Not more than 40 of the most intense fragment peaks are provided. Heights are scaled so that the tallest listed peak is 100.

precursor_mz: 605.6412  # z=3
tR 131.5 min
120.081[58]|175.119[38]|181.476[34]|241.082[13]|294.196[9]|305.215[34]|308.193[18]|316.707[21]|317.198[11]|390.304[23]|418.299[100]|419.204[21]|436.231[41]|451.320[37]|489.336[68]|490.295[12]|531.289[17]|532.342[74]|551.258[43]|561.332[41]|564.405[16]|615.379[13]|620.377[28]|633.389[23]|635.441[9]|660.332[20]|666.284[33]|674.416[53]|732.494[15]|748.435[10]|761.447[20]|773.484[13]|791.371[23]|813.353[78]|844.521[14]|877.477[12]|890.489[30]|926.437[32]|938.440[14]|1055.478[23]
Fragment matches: y1 (175.119); y4 (531.289); y5 (660.332); y6 (791.371); y7 (938.440); b1 (418.299); b2 (489.336); b3 (620.377); b4 (748.435); b5 (877.477); a1 (390.304); F immonium (120.081); tag ion (305.215)
Assignment: [TMTpro]-LAMQEFMEINER
Conf.: confident, 99%
Lower-ranked matches: none found
Mods: a TMTpro tag on the N-terminus
Elemental formula: C72[13C]7H128N18[15N]2O24S2
Calculated mass: 1813.9027 Da
Error: -0.5 ppm
Matched intensity: 37%
Cleavages seen: 9 of 11
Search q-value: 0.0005
Precursor neutral mass: 1813.902 Da

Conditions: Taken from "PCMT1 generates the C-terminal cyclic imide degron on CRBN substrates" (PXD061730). Organisms in this study: Homo sapiens and Mus musculus. The sample: run type: fraction series; material: hippocampus; tmt channels: wild type and Crbn knockout mice (4 each); fraction: 7. Cleaved with trypsin. The mass spectrometer used was Orbitrap Eclipse, with HCD as the fragmentation method.